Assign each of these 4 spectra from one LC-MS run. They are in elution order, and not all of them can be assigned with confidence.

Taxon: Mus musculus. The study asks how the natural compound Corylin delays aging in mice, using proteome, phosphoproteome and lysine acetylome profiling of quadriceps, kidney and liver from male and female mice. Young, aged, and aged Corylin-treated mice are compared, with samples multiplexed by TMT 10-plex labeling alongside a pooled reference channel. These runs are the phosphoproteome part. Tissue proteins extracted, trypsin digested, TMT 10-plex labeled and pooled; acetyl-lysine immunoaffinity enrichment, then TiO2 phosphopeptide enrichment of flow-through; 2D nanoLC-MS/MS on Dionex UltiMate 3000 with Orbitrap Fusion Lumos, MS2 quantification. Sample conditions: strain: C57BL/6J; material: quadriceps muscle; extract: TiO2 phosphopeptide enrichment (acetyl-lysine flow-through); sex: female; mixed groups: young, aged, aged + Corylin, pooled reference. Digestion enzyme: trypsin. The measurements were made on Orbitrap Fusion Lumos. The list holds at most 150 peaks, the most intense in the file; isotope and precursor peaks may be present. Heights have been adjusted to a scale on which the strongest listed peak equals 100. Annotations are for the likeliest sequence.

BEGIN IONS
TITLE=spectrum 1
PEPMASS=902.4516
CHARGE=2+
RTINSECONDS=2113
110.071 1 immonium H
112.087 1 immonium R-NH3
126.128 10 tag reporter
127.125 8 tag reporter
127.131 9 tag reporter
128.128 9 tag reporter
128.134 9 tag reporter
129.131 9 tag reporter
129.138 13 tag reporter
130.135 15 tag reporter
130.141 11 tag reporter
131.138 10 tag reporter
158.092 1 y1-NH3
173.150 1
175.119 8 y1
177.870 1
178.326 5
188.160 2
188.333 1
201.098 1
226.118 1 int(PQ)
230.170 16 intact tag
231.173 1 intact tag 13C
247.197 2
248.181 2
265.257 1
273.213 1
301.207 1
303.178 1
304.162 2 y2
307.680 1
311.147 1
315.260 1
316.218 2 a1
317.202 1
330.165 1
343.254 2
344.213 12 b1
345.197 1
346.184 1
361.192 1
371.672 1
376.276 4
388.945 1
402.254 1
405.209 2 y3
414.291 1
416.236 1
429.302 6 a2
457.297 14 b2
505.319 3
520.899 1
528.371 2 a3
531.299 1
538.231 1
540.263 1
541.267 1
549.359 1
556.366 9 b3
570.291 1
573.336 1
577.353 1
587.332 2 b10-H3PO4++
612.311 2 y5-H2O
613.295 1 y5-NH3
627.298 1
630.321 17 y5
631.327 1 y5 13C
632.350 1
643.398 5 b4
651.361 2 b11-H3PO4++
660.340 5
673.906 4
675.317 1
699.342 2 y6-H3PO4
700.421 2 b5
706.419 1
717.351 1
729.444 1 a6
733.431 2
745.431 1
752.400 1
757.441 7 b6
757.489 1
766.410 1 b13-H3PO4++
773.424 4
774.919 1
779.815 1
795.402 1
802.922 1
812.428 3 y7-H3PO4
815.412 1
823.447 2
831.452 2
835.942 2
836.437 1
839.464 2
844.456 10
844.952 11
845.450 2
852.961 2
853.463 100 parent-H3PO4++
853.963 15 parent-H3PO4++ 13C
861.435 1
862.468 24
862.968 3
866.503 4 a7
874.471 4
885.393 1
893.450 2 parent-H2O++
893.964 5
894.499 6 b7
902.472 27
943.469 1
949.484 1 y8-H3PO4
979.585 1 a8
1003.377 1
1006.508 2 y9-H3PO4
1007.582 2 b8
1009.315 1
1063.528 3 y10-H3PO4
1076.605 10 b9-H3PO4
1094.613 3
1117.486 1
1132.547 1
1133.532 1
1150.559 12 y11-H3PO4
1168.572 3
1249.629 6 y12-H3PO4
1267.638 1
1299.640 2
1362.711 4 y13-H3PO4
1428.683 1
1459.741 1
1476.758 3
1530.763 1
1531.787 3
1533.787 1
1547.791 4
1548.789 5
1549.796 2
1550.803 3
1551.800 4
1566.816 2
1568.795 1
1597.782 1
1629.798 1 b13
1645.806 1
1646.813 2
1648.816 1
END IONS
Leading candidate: [TMT6plex]-NLVSGGHLS[Phospho]PQTER - near certain, 99%

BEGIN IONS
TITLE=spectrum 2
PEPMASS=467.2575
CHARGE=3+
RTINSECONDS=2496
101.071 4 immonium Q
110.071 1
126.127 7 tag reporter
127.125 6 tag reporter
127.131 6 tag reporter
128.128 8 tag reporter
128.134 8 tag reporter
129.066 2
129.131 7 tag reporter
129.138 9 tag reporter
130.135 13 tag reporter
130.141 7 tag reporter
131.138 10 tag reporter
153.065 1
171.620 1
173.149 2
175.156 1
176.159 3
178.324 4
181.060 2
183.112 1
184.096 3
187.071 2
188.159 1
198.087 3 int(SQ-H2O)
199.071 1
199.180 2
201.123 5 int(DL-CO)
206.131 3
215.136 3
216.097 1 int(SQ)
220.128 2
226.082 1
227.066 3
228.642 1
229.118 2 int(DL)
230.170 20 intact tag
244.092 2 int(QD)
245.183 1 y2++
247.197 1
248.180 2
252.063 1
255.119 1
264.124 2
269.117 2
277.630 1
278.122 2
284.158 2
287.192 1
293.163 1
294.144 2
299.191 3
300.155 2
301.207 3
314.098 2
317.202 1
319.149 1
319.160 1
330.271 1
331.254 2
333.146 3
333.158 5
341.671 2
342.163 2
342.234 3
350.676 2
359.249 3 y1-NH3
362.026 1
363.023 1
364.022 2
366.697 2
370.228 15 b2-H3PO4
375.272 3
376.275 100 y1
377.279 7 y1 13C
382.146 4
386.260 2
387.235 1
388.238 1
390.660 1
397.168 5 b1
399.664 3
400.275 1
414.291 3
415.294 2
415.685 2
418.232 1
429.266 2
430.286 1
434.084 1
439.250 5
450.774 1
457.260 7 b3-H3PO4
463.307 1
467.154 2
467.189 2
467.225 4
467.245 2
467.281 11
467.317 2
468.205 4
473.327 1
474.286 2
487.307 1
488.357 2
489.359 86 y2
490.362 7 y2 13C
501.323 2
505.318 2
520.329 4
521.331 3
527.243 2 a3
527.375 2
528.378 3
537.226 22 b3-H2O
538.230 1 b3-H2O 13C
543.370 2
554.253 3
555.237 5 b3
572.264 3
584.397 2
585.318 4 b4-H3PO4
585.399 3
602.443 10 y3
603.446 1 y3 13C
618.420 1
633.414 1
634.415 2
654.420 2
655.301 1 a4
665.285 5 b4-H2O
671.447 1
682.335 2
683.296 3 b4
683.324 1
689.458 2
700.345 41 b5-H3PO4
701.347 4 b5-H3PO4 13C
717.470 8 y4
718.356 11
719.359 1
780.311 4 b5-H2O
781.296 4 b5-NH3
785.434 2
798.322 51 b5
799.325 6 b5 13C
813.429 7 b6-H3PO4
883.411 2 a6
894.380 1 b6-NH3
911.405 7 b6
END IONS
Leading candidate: [TMT6plex]-S[Phospho]ASQDLIK[TMT6plex] - near certain, 99%

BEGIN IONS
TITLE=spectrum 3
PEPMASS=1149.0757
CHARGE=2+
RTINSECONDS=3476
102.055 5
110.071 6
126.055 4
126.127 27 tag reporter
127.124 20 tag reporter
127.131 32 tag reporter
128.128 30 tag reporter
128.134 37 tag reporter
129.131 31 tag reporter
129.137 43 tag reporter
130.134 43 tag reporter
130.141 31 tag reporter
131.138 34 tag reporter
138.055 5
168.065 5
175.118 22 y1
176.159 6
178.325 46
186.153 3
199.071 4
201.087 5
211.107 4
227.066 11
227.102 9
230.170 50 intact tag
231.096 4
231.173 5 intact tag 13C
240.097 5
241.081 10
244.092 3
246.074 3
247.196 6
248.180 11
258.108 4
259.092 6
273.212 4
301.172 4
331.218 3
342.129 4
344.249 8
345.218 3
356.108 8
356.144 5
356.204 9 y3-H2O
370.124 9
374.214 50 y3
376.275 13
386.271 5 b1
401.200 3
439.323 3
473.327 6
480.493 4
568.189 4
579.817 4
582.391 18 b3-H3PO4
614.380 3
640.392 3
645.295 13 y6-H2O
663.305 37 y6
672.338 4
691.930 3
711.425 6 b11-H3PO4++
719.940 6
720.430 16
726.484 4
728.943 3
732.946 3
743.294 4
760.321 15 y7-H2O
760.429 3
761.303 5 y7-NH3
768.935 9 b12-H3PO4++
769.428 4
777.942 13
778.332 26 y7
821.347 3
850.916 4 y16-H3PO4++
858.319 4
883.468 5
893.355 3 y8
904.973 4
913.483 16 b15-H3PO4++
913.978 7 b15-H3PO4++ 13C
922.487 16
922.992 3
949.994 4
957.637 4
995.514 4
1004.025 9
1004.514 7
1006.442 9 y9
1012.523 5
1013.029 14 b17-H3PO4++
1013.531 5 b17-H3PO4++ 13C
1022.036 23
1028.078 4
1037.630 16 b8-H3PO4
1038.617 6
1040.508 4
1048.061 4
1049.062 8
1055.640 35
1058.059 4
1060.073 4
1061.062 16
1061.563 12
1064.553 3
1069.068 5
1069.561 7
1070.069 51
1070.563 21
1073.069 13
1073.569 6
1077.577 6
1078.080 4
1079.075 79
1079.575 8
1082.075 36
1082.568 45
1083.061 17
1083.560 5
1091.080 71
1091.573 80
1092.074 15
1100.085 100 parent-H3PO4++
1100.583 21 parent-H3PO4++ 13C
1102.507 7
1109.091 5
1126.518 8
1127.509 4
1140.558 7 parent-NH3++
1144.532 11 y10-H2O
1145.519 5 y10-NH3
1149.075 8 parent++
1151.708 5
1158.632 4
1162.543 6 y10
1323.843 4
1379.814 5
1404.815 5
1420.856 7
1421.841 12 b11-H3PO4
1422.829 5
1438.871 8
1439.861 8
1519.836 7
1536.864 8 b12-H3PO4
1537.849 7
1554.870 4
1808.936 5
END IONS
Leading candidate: [TMT6plex]-RLT[Phospho]GGLLDRLDDSSDQAR - likely, 70% or [TMT6plex]-RLTGGLLDRLDDSS[Phospho]DQAR - long shot, 15% or [TMT6plex]-RLTGGLLDRLDDS[Phospho]SDQAR - long shot, 15%
Too few site-determining ions to place the modification firmly.

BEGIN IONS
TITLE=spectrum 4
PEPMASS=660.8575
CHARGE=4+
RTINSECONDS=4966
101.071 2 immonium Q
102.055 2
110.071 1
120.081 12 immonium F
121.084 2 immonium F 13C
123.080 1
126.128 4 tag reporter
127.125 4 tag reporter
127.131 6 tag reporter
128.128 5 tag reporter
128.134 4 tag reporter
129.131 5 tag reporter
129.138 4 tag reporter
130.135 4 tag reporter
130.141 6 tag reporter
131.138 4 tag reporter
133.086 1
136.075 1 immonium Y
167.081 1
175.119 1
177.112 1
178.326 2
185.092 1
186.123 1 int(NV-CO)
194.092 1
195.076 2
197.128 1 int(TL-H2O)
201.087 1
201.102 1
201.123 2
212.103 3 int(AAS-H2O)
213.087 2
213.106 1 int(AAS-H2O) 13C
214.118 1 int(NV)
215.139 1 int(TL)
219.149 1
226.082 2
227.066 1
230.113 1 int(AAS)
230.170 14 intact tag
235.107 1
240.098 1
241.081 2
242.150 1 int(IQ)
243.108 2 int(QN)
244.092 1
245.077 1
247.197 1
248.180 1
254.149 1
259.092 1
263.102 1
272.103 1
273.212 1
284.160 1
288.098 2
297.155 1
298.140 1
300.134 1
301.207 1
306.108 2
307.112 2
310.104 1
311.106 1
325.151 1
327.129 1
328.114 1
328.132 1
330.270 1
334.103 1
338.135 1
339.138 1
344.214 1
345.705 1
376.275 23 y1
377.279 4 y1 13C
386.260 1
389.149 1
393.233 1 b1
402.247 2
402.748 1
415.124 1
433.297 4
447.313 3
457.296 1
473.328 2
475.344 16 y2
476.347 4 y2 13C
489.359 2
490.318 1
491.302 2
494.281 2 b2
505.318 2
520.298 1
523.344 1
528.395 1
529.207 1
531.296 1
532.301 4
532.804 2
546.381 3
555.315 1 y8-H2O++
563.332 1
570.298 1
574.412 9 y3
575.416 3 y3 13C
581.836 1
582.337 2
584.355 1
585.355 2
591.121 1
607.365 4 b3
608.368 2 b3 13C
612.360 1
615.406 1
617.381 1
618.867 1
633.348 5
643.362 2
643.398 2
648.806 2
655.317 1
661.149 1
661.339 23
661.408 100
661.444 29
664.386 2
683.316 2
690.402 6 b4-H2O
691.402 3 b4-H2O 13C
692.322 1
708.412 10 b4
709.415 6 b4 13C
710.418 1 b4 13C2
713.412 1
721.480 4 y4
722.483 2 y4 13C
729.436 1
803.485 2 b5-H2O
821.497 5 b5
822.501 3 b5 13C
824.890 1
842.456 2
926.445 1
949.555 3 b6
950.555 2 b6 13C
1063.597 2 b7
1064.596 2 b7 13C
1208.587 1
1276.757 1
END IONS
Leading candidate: [TMT6plex]-YTLTIQNVLS[Phospho]AASM[Oxidation]TFVVK[TMT6plex] - toss-up, 50% or [TMT6plex]-YTLTIQNVLSAAS[Phospho]M[Oxidation]TFVVK[TMT6plex] - long shot, 35% or [TMT6plex]-YTLTIQNVLSAASM[Oxidation]T[Phospho]FVVK[TMT6plex] - long shot, 10%
Too few site-determining ions to place the modification firmly.